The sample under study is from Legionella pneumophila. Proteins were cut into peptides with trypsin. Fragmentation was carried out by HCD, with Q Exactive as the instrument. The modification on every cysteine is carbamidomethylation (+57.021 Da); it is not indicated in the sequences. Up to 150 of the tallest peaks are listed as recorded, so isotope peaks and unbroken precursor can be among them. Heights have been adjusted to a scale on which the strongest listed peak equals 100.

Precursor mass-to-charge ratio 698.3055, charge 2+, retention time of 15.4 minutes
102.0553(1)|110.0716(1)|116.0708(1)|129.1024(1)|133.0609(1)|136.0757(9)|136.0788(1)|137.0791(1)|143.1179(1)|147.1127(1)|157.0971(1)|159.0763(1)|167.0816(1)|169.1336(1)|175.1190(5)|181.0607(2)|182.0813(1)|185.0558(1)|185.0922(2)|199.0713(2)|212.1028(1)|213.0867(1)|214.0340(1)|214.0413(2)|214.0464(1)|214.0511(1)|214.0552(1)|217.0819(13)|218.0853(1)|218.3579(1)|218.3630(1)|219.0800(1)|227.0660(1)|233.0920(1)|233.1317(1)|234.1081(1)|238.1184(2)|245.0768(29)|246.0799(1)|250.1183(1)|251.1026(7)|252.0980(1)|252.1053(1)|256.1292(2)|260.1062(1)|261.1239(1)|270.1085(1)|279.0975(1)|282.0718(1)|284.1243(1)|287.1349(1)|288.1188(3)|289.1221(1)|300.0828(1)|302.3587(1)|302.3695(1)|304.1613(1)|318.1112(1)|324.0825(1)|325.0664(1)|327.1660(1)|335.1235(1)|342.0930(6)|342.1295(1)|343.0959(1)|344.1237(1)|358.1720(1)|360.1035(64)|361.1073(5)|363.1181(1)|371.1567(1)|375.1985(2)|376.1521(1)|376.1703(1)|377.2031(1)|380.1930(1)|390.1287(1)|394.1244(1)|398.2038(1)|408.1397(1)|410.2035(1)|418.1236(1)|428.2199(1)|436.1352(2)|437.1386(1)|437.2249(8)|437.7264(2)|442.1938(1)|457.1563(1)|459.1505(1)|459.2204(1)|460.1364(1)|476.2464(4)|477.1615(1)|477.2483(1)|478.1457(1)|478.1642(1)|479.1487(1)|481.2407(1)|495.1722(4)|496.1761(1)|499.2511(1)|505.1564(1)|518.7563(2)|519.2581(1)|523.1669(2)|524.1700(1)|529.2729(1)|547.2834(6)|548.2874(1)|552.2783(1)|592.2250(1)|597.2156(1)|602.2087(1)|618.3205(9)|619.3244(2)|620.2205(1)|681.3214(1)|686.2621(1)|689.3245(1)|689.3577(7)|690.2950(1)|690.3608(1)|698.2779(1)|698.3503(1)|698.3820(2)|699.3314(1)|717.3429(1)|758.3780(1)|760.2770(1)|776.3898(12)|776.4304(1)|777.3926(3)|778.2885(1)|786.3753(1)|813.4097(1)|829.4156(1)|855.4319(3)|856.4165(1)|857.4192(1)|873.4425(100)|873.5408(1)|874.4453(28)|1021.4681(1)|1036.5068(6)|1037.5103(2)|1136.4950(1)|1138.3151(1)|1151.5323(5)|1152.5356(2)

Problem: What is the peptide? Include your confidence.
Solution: DEDYPSAAATAER [0.99]

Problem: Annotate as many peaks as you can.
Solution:
| m/z | ion |
|---|---|
| 102.0553 | imm. E |
| 136.0757 | imm. Y |
| 137.0791 | imm. Y iso1 |
| 157.0971 | PS-CO internal |
| 159.0763 | SA internal |
| 167.0816 | PS-H2O internal |
| 175.1190 | y1 |
| 185.0922 | PS internal |
| 217.0819 | a2 |
| 218.0853 | a2 iso1 |
| 227.0660 | b2-H2O |
| 238.1184 | PSA-H2O internal |
| 245.0768 | b2 |
| 246.0799 | b2 iso1 |
| 251.1026 | DY-CO internal |
| 252.1053 | DY-CO internal iso1 |
| 256.1292 | PSA internal |
| 261.1239 | YP internal |
| 279.0975 | DY internal |
| 287.1349 | y2-NH3 |
| 304.1613 | y2 |
| 327.1660 | PSAA internal |
| 342.0930 | b3-H2O |
| 343.0959 | b3-H2O iso1 |
| 358.1720 | y3-NH3 |
| 360.1035 | b3 |
| 361.1073 | b3 iso1 |
| 375.1985 | y3 |
| 376.1521 | DYP internal |
| 390.1287 | EDY-H2O internal |
| 398.2038 | PSAAA internal |
| 408.1397 | EDY internal |
| 428.2199 | y9-H2O²⁺ |
| 437.2249 | y9²⁺ |
| 437.7264 | y9²⁺ iso1 |
| 459.2204 | y4-NH3 |
| 476.2464 | y4 |
| 477.2483 | y4 iso1 |
| 495.1722 | a4 |
| 496.1761 | a4 iso1 |
| 499.2511 | PSAAAT internal |
| 505.1564 | b4-H2O |
| 518.7563 | y10²⁺ |
| 519.2581 | y10²⁺ iso1 |
| 523.1669 | b4 |
| 524.1700 | b4 iso1 |
| 529.2729 | y5-H2O |
| 547.2834 | y5 |
| 548.2874 | y5 iso1 |
| 592.2250 | a5 |
| 602.2087 | b5-H2O |
| 618.3205 | y6 |
| 619.3244 | y6 iso1 |
| 620.2205 | b5 |
| 689.3577 | y7 |
| 690.3608 | y7 iso1 |
| 758.3780 | y8-H2O |
| 760.2770 | b7-H2O |
| 776.3898 | y8 |
| 777.3926 | y8 iso1 |
| 778.2885 | b7 |
| 855.4319 | y9-H2O |
| 856.4165 | y9-NH3 |
| 857.4192 | y9-NH3 iso1 |
| 873.4425 | y9 |
| 874.4453 | y9 iso1 |
| 1036.5068 | y10 |
| 1037.5103 | y10 iso1 |
| 1151.5323 | y11 |
| 1152.5356 | y11 iso1 |

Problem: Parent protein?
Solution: Outer membrane protein assembly factor BamD (comL, A0A128QRY2), residues 87 to 99 (not unique: other genes encoding it, 1).